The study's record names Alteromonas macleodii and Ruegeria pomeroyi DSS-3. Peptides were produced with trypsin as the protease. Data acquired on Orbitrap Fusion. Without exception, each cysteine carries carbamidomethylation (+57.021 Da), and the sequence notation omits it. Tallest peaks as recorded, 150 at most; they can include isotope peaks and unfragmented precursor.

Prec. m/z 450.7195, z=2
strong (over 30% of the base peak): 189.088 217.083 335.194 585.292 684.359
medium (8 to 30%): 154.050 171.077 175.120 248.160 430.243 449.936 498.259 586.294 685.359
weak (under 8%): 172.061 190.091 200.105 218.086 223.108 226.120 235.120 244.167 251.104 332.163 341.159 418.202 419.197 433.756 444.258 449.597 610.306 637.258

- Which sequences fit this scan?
  SEVSYSTK
Confidence: high, 99%

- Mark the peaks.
  248.160 y2 | 335.194 y3 | 498.259 y4 | 585.292 y5 | 684.359 y6 | 217.083 b2 | 189.088 a2 | 223.108 int SY-CO | 251.104 int SY | 190.091 a2 iso1 | 218.086 b2 iso1 | 586.294 y5 iso1 | 685.359 y6 iso1